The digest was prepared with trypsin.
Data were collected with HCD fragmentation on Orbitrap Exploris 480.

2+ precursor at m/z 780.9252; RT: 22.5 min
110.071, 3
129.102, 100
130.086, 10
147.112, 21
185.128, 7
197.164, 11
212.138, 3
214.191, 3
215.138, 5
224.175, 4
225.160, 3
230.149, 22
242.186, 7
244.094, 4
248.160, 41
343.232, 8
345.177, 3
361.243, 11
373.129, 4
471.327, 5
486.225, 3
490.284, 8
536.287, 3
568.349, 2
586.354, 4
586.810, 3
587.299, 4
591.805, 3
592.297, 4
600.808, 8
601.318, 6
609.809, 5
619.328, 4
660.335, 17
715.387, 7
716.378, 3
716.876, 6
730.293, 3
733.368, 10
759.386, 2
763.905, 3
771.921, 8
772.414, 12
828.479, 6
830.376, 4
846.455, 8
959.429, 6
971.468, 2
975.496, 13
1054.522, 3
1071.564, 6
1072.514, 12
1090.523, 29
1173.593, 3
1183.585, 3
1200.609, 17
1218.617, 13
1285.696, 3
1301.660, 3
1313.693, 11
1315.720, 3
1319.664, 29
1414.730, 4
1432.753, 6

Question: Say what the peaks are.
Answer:
| m/z | ion |
|---|---|
| 147.112 | y1 +K |
| 248.160 | y2 +T |
| 361.243 | y3 +I |
| 490.284 | y4 +E |
| 619.328 | y5 +E |
| 733.368 | y6 +N |
| 846.455 | y7 +I |
| 975.496 | y8 +E |
| 1090.523 | y9 +D |
| 1218.617 | y10 +K |
| 609.809 | y10++ |
| 1319.664 | y11 +T |
| 660.335 | y11++ |
| 1432.753 | y12 +I |
| 716.876 | y12++ |
| 242.186 | b2 +KI |
| 343.232 | b3 +T |
| 471.327 | b4 +K |
| 586.354 | b5 +D |
| 828.479 | b7 +EI |
| 1071.564 | b9 +NE |
| 536.287 | b9++ |
| 1200.609 | b10 +E |
| 600.808 | b10++ |
| 1313.693 | b11 +I |
| 1414.730 | b12 +T |
| 129.102 | y1-H2O |
| 130.086 | y1-NH3 |
| 230.149 | y2-H2O |
| 601.318 | y5-H2O |
| 1072.514 | y9-H2O |
| 1301.660 | y11-H2O |
| 224.175 | b2-H2O |
| 225.160 | b2-NH3 |
| 568.349 | b5-H2O |
| 1183.585 | b10-NH3 |
| 591.805 | b10-H2O++ |
| 592.297 | b10-NH3++ |
| 214.191 | a2 |
| 1285.696 | a11 |
| 771.921 | parent-H2O++ |
| 772.414 | parent-NH3++ |
| 215.138 | internal IT |
| 244.094 | internal NE |
| 345.177 | internal TKD |

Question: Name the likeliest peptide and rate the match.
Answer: KITKDEINEEITK, 99%

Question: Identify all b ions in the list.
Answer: b2, b3, b4, b5, b7, b9, b10, b11 and b12.